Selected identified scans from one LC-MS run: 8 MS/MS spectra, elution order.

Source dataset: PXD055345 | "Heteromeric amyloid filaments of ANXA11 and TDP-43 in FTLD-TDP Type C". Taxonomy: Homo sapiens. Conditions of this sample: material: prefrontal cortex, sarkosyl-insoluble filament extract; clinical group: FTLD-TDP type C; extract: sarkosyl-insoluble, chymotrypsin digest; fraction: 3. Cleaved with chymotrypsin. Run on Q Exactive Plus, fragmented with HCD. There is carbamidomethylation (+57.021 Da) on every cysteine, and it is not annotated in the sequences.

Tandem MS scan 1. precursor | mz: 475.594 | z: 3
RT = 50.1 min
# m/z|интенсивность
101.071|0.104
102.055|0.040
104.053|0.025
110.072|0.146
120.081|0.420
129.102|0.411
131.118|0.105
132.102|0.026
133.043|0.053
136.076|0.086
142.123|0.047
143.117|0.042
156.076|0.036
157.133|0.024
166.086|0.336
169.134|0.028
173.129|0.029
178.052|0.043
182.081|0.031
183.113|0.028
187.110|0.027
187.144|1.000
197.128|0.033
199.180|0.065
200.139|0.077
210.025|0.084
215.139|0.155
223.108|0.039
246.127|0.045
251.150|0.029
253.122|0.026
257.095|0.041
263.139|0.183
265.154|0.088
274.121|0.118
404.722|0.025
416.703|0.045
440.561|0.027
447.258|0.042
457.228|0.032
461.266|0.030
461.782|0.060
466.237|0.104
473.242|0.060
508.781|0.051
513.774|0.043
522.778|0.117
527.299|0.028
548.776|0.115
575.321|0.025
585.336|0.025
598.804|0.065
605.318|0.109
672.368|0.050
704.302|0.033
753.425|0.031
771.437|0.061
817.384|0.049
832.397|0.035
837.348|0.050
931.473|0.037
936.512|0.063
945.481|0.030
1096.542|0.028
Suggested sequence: TIICSEKQAKVF via the M+1 peak
Estimated probability: 0.99
Other contenders: none found
Protein match: Syntaxin-binding protein 5-like (STXBP5L, Q9Y2K9); Neutral mass: 1423.760 Da (M+1 peak)
Fragment matches: 166.086 y1 +F, 265.154 y2 +V, 197.128 y3(2+) +K, 936.512 y8, 1096.542 y9 +C, 548.776 y9(2+), 605.318 y10(2+) +I, 215.139 b2 +TI, 447.258 y4-NH3, 575.321 y5-NH3, 187.144 a2, 200.139 int. AK, 246.127 int. IC-CO, 274.121 int. IC, 101.071 imm. Q, 102.055 imm. E, 120.081 imm. F, 133.043 imm. C(cam)

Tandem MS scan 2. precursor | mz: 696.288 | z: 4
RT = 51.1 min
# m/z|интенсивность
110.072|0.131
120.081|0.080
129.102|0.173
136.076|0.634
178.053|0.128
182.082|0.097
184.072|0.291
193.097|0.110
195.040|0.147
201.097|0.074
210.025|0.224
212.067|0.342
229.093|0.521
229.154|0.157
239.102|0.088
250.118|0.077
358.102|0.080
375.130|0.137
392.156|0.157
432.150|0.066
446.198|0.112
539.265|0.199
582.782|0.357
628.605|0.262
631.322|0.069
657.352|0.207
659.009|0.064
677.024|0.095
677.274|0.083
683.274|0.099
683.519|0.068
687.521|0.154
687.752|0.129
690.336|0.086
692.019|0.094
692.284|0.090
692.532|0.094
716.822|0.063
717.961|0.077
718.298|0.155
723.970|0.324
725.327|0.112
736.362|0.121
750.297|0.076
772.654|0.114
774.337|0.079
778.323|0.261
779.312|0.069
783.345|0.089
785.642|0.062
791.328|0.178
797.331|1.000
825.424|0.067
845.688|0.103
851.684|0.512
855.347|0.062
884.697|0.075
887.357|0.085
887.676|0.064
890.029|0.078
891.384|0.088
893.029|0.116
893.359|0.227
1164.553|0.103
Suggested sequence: NNYGYGNDGFDDRMRDGRGMGGHGY via the M+1 peak
Estimated probability: 0.90
Other contenders: none found
Protein match: Heterogeneous nuclear ribonucleoprotein H3 (HNRNPH3, P31942); Neutral mass: 2781.123 Da (M+1 peak)
Fragment matches: 182.082 y1 +Y, 239.102 y2 +G, 891.384 y9, 446.198 y9(2+), 725.327 y13(2+), 628.605 y17(3+), 723.970 y20(3+) +GND, 778.323 y21(3+) +Y, 797.331 y22(3+) +G, 851.684 y23(3+) +Y, 229.093 b2 +NN, 392.156 b3 +Y, 716.822 y13-NH3(2+), 774.337 y14-NH3(2+), 212.067 b2-NH3, 375.130 b3-NH3, 432.150 b4-NH3, 201.097 a2, 110.072 imm. H, 120.081 imm. F, 136.076 imm. Y

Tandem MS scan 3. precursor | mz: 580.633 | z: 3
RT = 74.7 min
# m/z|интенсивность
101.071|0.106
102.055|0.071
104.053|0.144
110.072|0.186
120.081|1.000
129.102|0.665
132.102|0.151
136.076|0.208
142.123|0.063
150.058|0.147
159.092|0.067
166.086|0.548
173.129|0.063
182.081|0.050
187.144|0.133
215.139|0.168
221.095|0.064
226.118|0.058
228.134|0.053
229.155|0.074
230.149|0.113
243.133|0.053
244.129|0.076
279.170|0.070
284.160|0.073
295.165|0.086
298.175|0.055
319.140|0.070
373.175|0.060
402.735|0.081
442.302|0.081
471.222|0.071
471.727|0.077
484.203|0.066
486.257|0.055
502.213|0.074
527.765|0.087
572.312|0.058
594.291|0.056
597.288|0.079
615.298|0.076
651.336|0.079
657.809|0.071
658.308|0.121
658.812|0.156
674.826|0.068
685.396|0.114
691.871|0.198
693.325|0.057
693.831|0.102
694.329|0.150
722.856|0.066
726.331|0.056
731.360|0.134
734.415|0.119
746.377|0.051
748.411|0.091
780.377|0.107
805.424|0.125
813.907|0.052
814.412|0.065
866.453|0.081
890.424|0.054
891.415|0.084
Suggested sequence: ITKVQDFQEDKELF
Estimated probability: 0.99
Other contenders: none found
Protein match: Phytanoyl-CoA dioxygenase, peroxisomal (PHYH, O14832); Neutral mass: 1738.877 Da
Fragment matches: 166.086 y1 +F, 279.170 y2 +L, 651.336 y5 +DKE, 780.377 y6 +E, 813.907 y13(2+), 215.139 b2 +IT, 442.302 b4 +KV, 731.360 b12(2+), 890.424 y7-H2O, 891.415 y7-NH3, 722.856 b12-NH3(2+), 187.144 a2, 486.257 int. DKEL, 502.213 int. EDKE, 101.071 imm. Q, 102.055 imm. E, 120.081 imm. F, 814.412 y13(2+) iso1

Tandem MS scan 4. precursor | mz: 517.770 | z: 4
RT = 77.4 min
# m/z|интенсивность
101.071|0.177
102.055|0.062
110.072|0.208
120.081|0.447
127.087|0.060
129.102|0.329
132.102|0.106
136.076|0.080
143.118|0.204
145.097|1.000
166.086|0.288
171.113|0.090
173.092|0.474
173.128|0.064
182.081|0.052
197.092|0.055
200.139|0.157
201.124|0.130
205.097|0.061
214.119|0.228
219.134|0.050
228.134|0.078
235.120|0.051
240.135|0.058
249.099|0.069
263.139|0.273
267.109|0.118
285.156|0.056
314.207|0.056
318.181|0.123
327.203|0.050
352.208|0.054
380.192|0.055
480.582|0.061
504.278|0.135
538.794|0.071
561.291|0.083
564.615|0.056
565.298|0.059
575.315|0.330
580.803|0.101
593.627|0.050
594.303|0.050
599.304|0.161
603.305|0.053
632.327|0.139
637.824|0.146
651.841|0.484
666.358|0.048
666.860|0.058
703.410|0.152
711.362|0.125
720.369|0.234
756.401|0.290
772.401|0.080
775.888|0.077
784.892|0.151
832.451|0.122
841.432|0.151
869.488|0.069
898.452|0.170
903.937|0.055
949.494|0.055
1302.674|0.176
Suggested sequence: TAVNLEHPEMLEKASREL via the M+1 peak
Estimated probability: 0.99
Other contenders: none found
Protein match: Glutathione S-transferase kappa 1 (GSTK1, Q9Y2Q3); Neutral mass: 2067.051 Da (M+1 peak)
Fragment matches: 132.102 y1 +L, 504.278 y4 +SRE, 575.315 y5 +A, 703.410 y6 +K, 352.208 y6(2+), 832.451 y7 +E, 538.794 y9(2+) +ML, 1302.674 y11 +PE, 651.841 y11(2+), 720.369 y12(2+) +H, 480.582 y12(3+), 784.892 y13(2+) +E, 841.432 y14(2+) +L, 561.291 y14(3+), 898.452 y15(2+) +N, 599.304 y15(3+), 632.327 y16(3+) +V, 173.092 b2 +TA, 594.303 y10-H2O(2+), 711.362 y12-H2O(2+), 775.888 y13-H2O(2+), 145.097 a2, 143.118 int. AV-CO, 171.113 int. AV, 200.139 int. KA, 214.119 int. VN, 228.134 int. NL, 235.120 int. HP, 249.099 int. EH-H2O, 267.109 int. EH, 285.156 int. AVN, 327.203 int. VNL, 380.192 int. LEH, 102.055 imm. E, 110.072 imm. H

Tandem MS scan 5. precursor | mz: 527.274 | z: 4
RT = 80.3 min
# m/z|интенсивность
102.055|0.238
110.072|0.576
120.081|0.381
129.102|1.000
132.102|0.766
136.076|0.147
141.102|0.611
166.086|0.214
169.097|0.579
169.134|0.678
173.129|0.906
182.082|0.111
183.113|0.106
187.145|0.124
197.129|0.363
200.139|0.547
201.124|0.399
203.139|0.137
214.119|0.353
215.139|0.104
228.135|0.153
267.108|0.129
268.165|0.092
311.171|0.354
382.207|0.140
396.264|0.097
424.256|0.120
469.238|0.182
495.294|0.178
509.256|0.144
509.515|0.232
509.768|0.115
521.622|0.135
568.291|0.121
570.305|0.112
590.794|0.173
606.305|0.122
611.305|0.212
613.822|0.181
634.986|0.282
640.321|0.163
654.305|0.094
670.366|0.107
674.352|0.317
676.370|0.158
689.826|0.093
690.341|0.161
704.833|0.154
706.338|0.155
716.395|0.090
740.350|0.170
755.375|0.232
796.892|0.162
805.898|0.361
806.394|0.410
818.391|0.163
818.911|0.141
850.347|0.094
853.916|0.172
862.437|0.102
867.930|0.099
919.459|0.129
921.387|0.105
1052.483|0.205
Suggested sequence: APVNITTEVKSVEMHHEAL via the M+1 peak
Estimated probability: 0.99
Other contenders: none found
Protein match: Elongation factor 1-alpha 2 (EEF1A2, Q05639); Neutral mass: 2105.067 Da (M+1 peak)
Fragment matches: 132.102 y1 +L, 203.139 y2 +A, 469.238 y4 +HE, 606.305 y5 +H, 1052.483 y9, 590.794 y10(2+) +K, 640.321 y11(2+) +V, 755.375 y13(2+) +TE, 805.898 y14(2+) +T, 862.437 y15(2+) +I, 919.459 y16(2+) +N, 169.097 b2 +AP, 268.165 b3 +V, 382.207 b4 +N, 495.294 b5 +I, 634.986 b17(3+), 796.892 y14-H2O(2+), 853.916 y15-NH3(2+), 141.102 a2, 311.171 int. PVN, 424.256 int. PVNI, 102.055 imm. E, 110.072 imm. H, 806.394 y14(2+) iso1

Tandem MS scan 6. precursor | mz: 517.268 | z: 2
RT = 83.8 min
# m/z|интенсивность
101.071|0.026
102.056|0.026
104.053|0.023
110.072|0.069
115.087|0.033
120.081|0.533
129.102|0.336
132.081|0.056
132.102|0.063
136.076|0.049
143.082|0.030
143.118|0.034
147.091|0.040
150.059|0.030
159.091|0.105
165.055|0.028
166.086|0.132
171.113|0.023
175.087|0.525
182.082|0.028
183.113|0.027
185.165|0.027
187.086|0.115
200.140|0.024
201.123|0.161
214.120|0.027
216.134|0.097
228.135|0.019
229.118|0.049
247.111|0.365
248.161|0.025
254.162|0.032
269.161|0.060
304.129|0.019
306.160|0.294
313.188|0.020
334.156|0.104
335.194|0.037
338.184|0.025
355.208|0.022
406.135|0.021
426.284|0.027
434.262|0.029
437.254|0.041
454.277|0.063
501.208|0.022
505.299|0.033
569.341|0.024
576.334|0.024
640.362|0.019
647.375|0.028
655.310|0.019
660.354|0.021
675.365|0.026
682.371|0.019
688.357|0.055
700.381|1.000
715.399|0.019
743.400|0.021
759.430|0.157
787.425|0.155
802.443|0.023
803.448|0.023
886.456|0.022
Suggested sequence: FWPRTVPM
Estimated probability: 0.99
Other contenders: none found
Protein match: Acyl-CoA dehydrogenase family member 11 (ACAD11, Q709F0); Neutral mass: 1032.521 Da
Fragment matches: 150.059 y1 +M, 247.111 y2 +P, 700.381 y6, 886.456 y7 +W, 334.156 b2 +FW, 688.357 b5 +PRT, 787.425 b6 +V, 682.371 y6-H2O, 306.160 a2, 759.430 a6, 183.113 int. TV-H2O, 201.123 int. TV, 254.162 int. PR, 355.208 int. PRT, 454.277 int. PRTV, 104.053 imm. M, 120.081 imm. F, 159.091 imm. W

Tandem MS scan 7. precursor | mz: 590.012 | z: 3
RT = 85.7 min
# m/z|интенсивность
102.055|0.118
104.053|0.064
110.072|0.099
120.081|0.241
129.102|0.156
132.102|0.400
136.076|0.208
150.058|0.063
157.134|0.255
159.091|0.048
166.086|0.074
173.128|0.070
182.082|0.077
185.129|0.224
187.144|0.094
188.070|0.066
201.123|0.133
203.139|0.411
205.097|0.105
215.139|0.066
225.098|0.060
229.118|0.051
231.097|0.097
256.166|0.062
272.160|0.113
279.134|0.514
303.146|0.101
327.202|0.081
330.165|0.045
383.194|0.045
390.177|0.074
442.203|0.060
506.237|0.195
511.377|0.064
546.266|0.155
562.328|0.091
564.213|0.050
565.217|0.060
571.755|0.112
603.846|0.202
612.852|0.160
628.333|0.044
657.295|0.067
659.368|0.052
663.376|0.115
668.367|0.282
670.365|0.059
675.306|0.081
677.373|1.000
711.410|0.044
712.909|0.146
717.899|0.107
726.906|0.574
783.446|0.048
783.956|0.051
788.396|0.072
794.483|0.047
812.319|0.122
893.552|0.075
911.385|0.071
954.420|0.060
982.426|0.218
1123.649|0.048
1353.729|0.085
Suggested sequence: IRKLPGEVTETEVIAL
Estimated probability: 0.99
Other contenders: none found
Protein match: Polypyrimidine tract-binding protein 2 (PTBP2, Q9UKA9); Neutral mass: 1767.014 Da
Fragment matches: 132.102 y1 +L, 203.139 y2 +A, 511.377 b4, 794.483 b7 +PGE, 893.552 b8 +V, 1123.649 b10 +TE, 562.328 b10(2+), 612.852 b11(2+) +T, 1353.729 b12 +E, 677.373 b12(2+), 726.906 b13(2+) +V, 783.446 b14(2+) +I, 185.129 y2-H2O, 603.846 b11-H2O(2+), 668.367 b12-H2O(2+), 717.899 b13-H2O(2+), 173.128 int. VT-CO, 201.123 int. VT, 229.118 int. EV, 231.097 int. TE, 330.165 int. EVT, 383.194 int. PGEV, 102.055 imm. E

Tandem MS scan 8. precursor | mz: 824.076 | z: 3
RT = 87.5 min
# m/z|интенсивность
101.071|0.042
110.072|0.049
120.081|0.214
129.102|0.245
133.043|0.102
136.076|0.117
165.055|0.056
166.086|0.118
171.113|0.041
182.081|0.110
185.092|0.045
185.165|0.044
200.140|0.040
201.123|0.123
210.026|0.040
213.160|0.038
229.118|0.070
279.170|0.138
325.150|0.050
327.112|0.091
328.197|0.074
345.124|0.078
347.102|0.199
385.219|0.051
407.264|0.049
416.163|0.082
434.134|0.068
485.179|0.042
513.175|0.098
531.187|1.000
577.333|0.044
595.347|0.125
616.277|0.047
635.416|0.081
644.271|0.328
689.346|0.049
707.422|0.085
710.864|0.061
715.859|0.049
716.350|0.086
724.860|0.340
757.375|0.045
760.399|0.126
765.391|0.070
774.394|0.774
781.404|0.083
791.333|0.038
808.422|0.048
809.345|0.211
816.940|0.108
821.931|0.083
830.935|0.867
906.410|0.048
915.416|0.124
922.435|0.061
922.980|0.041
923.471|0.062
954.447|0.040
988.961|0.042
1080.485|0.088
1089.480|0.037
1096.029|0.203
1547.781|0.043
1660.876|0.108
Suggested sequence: KAQGPPKPNTDEGGAVLPSCADLF via the M+1 peak
Estimated probability: 0.90
Other contenders: none found
Protein match: Vacuolar protein sorting-associated protein 53 homolog (VPS53, Q5VIR6); Neutral mass: 2469.206 Da (M+1 peak)
Fragment matches: 166.086 y1 +F, 279.170 y2 +L, 809.345 y7, 922.435 y8 +L, 200.140 b2 +KA, 328.197 b3 +Q, 385.219 b4 +G, 707.422 b7 +PPK, 689.346 b14(2+), 724.860 b15(2+) +A, 1547.781 b16 +V, 774.394 b16(2+), 1660.876 b17 +L, 830.935 b17(2+), 922.980 b19(2+) +PS, 1096.029 b22(2+) +CAD, 791.333 y7-H2O, 715.859 b15-H2O(2+), 716.350 b15-NH3(2+), 765.391 b16-H2O(2+), 821.931 b17-H2O(2+), 171.113 int. AV, 185.092 int. PS, 185.165 int. VL-CO, 201.123 int. DL-CO, 213.160 int. VL, 229.118 int. DL, 327.112 int. PSC-H2O, 345.124 int. PSC, 347.102 int. CAD, 416.163 int. PSCA, 434.134 int. SCAD, 531.187 int. PSCAD, 644.271 int. PSCADL, 101.071 imm. Q, 120.081 imm. F, 133.043 imm. C(cam)